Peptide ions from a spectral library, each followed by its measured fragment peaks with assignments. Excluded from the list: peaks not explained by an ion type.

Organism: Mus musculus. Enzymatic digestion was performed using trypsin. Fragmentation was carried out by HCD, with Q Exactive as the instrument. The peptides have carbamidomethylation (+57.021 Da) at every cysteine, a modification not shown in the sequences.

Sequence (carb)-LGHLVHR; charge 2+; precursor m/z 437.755
72.082: 21 [imm. V]
86.097: 100 [imm. L/I]
110.072: 56 [imm. H]
112.087: 3 [imm. R-NH3]
129.102: 52 [a1]
157.097: 15 [b1]
158.092: 3 [y1-NH3]
167.093: 9 [int. GH-CO]
175.119: 53 [y1]
195.088: 19 [int. GH]
223.156: 2 [int. HL-CO]
251.151: 6 [int. HL]
295.153: 2 [y2-NH3]
308.171: 22 [int. GHL]
312.178: 26 [y2]
323.184: 11 [a3]
331.199: 51 [y5++]
351.177: 14 [b3]
359.708: 44 [y6++]
411.247: 39 [y3]
429.240: 11 [p-NH3++]
464.260: 4 [b4]
524.331: 63 [y4]
718.414: 14 [y6]
Estimated confidence: fairly high

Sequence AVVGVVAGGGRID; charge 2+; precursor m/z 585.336
86.097: 100 [imm. L/I]
88.040: 7 [imm. D]
112.088: 7 [imm. R-NH3]
143.118: 44 [a2]
171.113: 51 [b2]
172.072: 8 [int. GGG]
228.135: 14 [int. VAG]
256.166: 20 [int. VVG]
270.181: 8 [b3]
299.208: 10 [a4]
327.203: 47 [b4]
426.274: 15 [b5]
517.274: 4 [y5]
574.296: 49 [y6]
645.331: 52 [y7]
744.401: 58 [y8]
900.488: 35 [y10]
999.561: 12 [y11]
Estimated confidence: high